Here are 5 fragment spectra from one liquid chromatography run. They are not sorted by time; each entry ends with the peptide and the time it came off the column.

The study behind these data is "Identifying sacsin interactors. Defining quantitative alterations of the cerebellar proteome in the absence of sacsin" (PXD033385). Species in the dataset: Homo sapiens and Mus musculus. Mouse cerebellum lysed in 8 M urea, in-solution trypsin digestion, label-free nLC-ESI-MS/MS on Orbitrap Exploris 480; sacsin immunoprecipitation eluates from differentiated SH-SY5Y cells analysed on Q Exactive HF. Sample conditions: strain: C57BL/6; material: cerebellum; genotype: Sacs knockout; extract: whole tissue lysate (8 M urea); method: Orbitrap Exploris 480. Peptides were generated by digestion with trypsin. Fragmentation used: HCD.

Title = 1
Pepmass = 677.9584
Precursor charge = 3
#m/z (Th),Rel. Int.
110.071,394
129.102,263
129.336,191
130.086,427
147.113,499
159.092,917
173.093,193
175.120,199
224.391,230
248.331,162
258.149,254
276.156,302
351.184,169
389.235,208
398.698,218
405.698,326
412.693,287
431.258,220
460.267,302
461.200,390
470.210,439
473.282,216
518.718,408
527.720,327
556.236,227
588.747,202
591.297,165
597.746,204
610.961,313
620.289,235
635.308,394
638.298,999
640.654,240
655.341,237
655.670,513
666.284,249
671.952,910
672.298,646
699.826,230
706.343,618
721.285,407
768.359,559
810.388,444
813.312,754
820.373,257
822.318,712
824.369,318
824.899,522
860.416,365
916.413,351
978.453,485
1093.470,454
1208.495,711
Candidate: EAGRSHWDDGTNDSDLEK
P(correct): 0.99
Peak assignments: immonium H at 110.071, y1-18 at 129.102, y1-17 at 130.086, y1 at 147.113, immonium W at 159.092, a2 at 173.093, y2-18 at 258.149, y2 at 276.156, y3 at 389.235, b7^2 at 412.693, b8-18^2 at 461.200, b8^2 at 470.210, b9-18^2 at 518.718, b9^2 at 527.720, b10^2 at 556.236, y5 at 591.297, b11-18^2 at 597.746, b6-18 at 620.289, b6 at 638.298, p-18^3 at 671.952, b13^2 at 721.285, b15-18^2 at 813.312, y7 at 820.373, b15^2 at 822.318, b7 at 824.369, y16^2 at 916.413, y9 at 978.453, y10 at 1093.470, y11 at 1208.495
Retention time: 23.0 min

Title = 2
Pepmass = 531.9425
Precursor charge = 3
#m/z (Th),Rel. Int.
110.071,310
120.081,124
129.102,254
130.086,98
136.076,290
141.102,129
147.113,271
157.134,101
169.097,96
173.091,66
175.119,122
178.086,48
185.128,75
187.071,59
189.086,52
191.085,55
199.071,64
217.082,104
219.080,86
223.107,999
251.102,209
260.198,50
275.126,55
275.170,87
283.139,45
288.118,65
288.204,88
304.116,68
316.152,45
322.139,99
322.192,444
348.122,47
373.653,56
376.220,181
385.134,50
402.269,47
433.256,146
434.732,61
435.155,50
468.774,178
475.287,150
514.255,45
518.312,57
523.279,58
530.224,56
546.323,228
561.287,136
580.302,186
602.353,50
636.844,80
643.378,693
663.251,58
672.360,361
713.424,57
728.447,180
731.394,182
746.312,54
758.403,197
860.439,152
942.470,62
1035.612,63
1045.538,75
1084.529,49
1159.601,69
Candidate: SYALNGKEEAEAALK
P(correct): 0.99
Peak assignments: y1-18 at 129.102, y1-17 at 130.086, immonium Y at 136.076, y1 at 147.113, a2 at 223.107, b2 at 251.102, y2 at 260.198, b3 at 322.139, y4 at 402.269, y10^2 at 523.279, y11^2 at 580.302, y6 at 602.353, y12^2 at 636.844, y13^2 at 672.360, y7 at 731.394, y8 at 860.439, y10 at 1045.538, y11 at 1159.601
Probable second peptide in the scan: MSESLDTADPAVTGAK (3+), giving b2 at 219.080, y3 at 275.170, b3 at 348.122, y4 at 376.220, b4 at 435.155, y5 at 475.287, y6 at 546.323, y7 at 643.378, y8 at 758.403
Retention time: 33.2 min

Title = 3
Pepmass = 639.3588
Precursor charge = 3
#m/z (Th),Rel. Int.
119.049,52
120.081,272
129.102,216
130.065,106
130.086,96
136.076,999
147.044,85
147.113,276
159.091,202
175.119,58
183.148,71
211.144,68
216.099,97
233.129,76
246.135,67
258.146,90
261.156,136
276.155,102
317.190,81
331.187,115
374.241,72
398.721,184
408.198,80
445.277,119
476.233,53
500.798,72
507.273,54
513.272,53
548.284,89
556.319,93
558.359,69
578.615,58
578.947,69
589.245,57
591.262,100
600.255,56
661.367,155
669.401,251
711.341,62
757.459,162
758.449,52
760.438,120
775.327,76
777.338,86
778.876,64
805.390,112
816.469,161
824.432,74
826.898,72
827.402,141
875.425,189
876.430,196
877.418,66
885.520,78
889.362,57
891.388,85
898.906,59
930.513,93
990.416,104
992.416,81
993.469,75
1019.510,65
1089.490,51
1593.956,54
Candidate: GRQLTIFNTQAQIAIGGK
P(correct): 0.99
Peak assignments: immonium F at 120.081, y1-18 at 129.102, y1-17 at 130.086, y1 at 147.113, y3 at 261.156, y4 at 374.241, y5 at 445.277, b9-18^2 at 507.273, b5 at 556.319, y6 at 558.359, b6 at 669.401, y8 at 757.459, b7 at 816.469, y9 at 885.520, b8 at 930.513
Retention time: 52.2 min

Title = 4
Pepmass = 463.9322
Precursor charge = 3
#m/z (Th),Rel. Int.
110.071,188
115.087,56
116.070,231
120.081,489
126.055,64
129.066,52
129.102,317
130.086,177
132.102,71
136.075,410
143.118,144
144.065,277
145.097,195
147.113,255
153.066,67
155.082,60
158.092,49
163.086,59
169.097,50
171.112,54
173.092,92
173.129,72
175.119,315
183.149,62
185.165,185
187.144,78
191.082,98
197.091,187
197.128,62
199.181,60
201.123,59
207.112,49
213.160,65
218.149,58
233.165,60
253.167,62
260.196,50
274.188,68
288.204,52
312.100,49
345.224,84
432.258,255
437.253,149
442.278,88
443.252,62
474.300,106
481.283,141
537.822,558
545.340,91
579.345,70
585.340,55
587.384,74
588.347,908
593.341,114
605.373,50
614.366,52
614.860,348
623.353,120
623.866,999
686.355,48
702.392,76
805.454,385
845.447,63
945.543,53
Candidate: (+42.01)-TATLRPYLSAVR
P(correct): 0.99
Peak assignments: a1 at 116.070, immonium Y at 136.075, int AV-28 at 143.118, b1 at 144.065, int AT-28 at 145.097, int AT-18 at 155.082, y1-17 at 158.092, int AV at 171.112, int AT at 173.092, int LS-28 at 173.129, y1 at 175.119, b2-18 at 197.091, int LS at 201.123, y2 at 274.188, y3 at 345.224, y4 at 432.258, int ATLR at 442.278, y8^2 at 481.283, y9^2 at 537.822, y5 at 545.340, y10-18^2 at 579.345, b5 at 585.340, y10^2 at 588.347, y11-18^2 at 614.860, y11^2 at 623.866, y7 at 805.454, b7 at 845.447
Retention time: 56.1 min

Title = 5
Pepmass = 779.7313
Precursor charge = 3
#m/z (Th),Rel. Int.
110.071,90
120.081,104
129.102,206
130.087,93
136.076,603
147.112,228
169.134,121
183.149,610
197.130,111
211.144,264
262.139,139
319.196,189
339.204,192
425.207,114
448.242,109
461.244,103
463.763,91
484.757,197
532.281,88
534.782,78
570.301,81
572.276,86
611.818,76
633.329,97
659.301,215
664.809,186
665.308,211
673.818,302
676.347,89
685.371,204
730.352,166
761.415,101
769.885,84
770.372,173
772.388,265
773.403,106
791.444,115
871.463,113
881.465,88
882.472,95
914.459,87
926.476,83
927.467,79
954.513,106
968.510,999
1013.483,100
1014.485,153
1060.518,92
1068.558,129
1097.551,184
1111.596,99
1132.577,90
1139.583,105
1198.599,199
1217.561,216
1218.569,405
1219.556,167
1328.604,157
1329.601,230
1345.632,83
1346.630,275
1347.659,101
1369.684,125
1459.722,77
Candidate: KRLETYYNATEPVISFYDK
P(correct): 0.99
Peak assignments: immonium F at 120.081, y1-18 at 129.102, y1-17 at 130.087, immonium Y at 136.076, y1 at 147.112, int PV-28 at 169.134, int PV at 197.130, y2 at 262.139, y3 at 425.207, y8^2 at 484.757, b8^2 at 534.782, b9^2 at 570.301, y4 at 572.276, b10-18^2 at 611.818, y5 at 659.301, b11-18^2 at 676.347, y6 at 772.388, b6 at 791.444, y7 at 871.463, b7 at 954.513, y8 at 968.510, b8 at 1068.558, y9 at 1097.551, a9 at 1111.596, b9 at 1139.583, y10 at 1198.599, b11 at 1369.684
Retention time: 50.7 min